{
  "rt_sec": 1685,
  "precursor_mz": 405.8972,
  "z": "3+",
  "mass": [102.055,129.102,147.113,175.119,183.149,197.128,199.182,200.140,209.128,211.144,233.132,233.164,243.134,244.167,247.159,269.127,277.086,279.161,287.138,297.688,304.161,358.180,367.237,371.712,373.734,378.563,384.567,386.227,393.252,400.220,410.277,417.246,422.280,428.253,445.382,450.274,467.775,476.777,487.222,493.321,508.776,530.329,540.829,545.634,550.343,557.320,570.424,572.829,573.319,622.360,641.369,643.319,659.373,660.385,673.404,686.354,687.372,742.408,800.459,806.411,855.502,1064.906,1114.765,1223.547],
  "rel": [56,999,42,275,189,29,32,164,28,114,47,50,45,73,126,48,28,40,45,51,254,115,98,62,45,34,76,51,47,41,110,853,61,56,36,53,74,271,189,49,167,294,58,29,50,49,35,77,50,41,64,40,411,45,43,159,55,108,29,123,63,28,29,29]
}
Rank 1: AKPLM[Oxidation]ELIER (99%)
Calculated mass: 1214.6693 Da
Precursor mass error: +0.4 ppm
Explained intensity: 62%
Bond coverage: 8 of 9
Taxon: Homo sapiens
Order not shown by the fragments: P3-L4
Explained peaks: 102.055 = Imm-E | 175.119 = y1 | 183.149 = internal-PL-CO | 197.128 = b4-NH3++ | 200.140 = b2 | 209.128 = y3++ | 211.144 = internal-PL | 243.134 = internal-EL | 277.086 = internal-M[Oxidation]E | 279.161 = b5++ | 287.138 = y2-NH3 | 304.161 = y2 | 358.180 = internal-PLM[Oxidation] | 384.567 = parent-CH4SO+++ | 393.252 = b4-NH3 | 400.220 = b7++ | 410.277 = b4 | 417.246 = y3 | 476.777 = y8-CH4SO++ | 487.222 = internal-PLM[Oxidation]E | 508.776 = y8++ | 530.329 = y4 | 572.829 = y9++ | 622.360 = b6-CH4SO | 641.369 = y5-H2O | 659.373 = y5 | 686.354 = b6 | 742.408 = y6-CH4SO | 806.411 = y6

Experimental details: The sample comes from Homo sapiens. Digestion of the proteins employed trypsin. Precursors were fragmented using HCD.